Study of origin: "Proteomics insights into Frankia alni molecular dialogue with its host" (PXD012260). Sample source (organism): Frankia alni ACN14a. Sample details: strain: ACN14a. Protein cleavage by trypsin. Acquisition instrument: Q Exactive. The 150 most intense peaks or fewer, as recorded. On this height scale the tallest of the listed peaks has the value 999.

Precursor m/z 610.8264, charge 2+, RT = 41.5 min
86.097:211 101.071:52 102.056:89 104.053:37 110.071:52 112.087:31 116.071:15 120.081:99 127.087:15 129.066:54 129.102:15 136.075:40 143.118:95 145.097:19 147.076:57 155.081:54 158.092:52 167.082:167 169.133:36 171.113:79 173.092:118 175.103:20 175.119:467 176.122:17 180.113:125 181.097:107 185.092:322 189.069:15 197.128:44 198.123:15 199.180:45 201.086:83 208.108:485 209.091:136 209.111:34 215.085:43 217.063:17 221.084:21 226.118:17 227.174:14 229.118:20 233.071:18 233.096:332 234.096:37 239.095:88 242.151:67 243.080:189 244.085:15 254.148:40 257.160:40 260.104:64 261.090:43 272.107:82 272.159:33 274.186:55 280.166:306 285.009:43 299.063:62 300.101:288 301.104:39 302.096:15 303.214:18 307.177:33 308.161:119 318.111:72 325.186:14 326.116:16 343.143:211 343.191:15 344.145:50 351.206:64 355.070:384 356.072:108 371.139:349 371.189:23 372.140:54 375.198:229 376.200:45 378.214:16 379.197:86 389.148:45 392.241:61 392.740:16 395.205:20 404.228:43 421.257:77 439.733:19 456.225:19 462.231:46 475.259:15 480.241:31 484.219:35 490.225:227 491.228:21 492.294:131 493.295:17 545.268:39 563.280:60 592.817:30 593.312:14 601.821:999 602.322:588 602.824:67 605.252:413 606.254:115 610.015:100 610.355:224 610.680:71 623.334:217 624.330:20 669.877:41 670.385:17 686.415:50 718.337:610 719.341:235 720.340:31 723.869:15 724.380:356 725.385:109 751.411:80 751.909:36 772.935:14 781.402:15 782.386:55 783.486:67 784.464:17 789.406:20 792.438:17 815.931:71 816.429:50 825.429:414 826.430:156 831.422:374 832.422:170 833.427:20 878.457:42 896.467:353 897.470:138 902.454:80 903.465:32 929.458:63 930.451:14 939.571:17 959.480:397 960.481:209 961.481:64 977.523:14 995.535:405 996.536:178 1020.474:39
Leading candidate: QPVATTMAFVR
Probability correct: 0.99
Precursor error: -0.1 ppm
Intensity explained: 40%
Neutral mass: 1219.638 Da
Peak assignments: [(175.12, "y1"), (274.19, "y2"), (421.26, "y3"), (492.29, "y4"), (623.33, "y5"), (724.38, "y6"), (825.43, "y7"), (896.47, "y8"), (995.54, "y9"), (226.12, "b2"), (325.19, "b3"), (158.09, "y1-NH3"), (257.16, "y2-NH3"), (404.23, "y3-NH3"), (878.46, "y8-H2O"), (439.73, "y8-H2O²⁺"), (977.52, "y9-H2O"), (208.11, "b2-H2O"), (209.09, "b2-NH3"), (307.18, "b3-H2O"), (308.16, "b3-NH3"), (378.21, "b4-H2O"), (379.20, "b4-NH3"), (480.24, "b5-NH3"), (782.39, "b8-H2O"), (929.46, "b9-H2O"), (101.07, "a1"), (198.12, "a2"), (601.82, "precursor-H2O²⁺"), (254.15, "internal VAT-H2O"), (272.16, "internal VAT"), (104.05, "Imm-M"), (112.09, "Imm-R-NH3"), (120.08, "Imm-F"), (176.12, "y1 M+1"), (209.11, "b2-H2O M+1"), (493.30, "y4 M+1"), (602.32, "precursor-H2O²⁺ M+1"), (602.82, "precursor-H2O²⁺ M+2"), (725.39, "y6 M+1"), (826.43, "y7 M+1"), (897.47, "y8 M+1"), (996.54, "y9 M+1")]
Likely interfering peptide: EMGALLDDAER, charge 2, m/z 610.29; its peaks: b2 261.09, b3 318.11, y3 375.20, b4 389.15, y4 490.23, y5 605.25, y6 718.34, y7 831.42, y8 902.45, y9 959.48